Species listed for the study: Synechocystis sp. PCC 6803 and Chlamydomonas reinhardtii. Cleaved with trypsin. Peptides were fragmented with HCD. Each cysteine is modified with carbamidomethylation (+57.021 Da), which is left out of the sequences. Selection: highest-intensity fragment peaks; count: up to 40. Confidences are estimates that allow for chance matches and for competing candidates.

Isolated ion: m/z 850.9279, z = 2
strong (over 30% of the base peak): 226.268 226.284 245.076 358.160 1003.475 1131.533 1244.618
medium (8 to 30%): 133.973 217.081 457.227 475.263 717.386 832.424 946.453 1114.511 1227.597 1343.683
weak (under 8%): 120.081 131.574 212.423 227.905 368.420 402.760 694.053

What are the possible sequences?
{"DELVLQGNDLENVSR": "99%"}

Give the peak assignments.
a2 at 217.081; b2 at 245.076; b3 at 358.160; b4 at 457.227; y4 at 475.263; y6 at 717.386; y8 at 946.453; y9 at 1003.475; y10-NH3 at 1114.511; y10 at 1131.533; y11-NH3 at 1227.597; y11 at 1244.618; y12 at 1343.683

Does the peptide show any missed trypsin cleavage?
Missed cleavages: none.

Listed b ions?
b2, b3 and b4.

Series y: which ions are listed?
y4, y6, y8, y9, y10, y11 and y12.